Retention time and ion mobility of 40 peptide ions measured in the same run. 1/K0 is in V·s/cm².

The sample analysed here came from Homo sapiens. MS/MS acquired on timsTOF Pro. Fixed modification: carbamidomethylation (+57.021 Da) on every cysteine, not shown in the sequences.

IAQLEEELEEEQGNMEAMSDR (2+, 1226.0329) RT 73.6 min; 1/K0 = 1.264
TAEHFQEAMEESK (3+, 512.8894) RT 28.3 min; 1/K0 = 0.788
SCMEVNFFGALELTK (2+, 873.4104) RT 92.6 min; 1/K0 = 1.083
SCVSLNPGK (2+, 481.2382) RT 25.3 min; 1/K0 = 0.813
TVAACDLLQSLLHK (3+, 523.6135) RT 80.0 min; 1/K0 = 0.801
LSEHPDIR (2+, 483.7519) RT 21.0 min; 1/K0 = 0.853
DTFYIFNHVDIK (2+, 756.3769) RT 71.6 min; 1/K0 = 1.050
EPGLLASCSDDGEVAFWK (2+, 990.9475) RT 77.2 min; 1/K0 = 1.157
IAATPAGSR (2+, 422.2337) RT 26.4 min; 1/K0 = 0.805
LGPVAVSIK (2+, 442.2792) RT 47.2 min; 1/K0 = 0.797
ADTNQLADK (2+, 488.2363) RT 14.4 min; 1/K0 = 0.812
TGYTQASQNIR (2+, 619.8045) RT 24.7 min; 1/K0 = 0.909
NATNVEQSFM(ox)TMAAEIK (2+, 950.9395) RT 74.1 min; 1/K0 = 1.145
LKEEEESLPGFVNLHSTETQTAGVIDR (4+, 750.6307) RT 64.3 min; 1/K0 = 1.008
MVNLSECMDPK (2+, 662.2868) RT 46.8 min; 1/K0 = 0.985
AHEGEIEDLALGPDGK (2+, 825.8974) RT 47.9 min; 1/K0 = 1.054
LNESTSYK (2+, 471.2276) RT 17.2 min; 1/K0 = 0.802
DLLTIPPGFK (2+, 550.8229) RT 76.2 min; 1/K0 = 0.869
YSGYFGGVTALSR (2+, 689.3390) RT 59.5 min; 1/K0 = 0.985
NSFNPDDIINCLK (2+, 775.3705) RT 77.3 min; 1/K0 = 1.044
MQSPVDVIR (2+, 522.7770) RT 47.9 min; 1/K0 = 0.857
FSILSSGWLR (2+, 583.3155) RT 80.3 min; 1/K0 = 0.900
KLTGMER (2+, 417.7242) RT 3.7 min; 1/K0 = 0.790
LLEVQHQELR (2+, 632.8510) RT 33.9 min; 1/K0 = 0.970
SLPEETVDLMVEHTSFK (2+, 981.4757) RT 74.6 min; 1/K0 = 1.233
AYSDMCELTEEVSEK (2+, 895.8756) RT 58.0 min; 1/K0 = 1.113
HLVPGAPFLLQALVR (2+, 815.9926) RT 89.1 min; 1/K0 = 1.099
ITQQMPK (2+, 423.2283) RT 19.1 min; 1/K0 = 0.778
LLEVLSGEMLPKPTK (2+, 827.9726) RT 68.7 min; 1/K0 = 1.137
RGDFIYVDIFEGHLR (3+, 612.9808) RT 75.7 min; 1/K0 = 0.927
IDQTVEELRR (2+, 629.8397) RT 30.1 min; 1/K0 = 0.977
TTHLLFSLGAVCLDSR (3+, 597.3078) RT 75.7 min; 1/K0 = 0.831
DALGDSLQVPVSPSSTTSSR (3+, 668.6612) RT 30.7 min; 1/K0 = 0.852
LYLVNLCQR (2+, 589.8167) RT 58.0 min; 1/K0 = 0.932
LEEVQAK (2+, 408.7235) RT 16.0 min; 1/K0 = 0.785
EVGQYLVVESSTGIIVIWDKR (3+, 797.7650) RT 86.8 min; 1/K0 = 1.057
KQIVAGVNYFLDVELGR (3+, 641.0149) RT 79.6 min; 1/K0 = 0.847
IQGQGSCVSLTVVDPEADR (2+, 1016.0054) RT 57.5 min; 1/K0 = 1.164
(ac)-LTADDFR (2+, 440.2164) RT 33.3 min; 1/K0 = 0.827
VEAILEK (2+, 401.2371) RT 29.6 min; 1/K0 = 0.770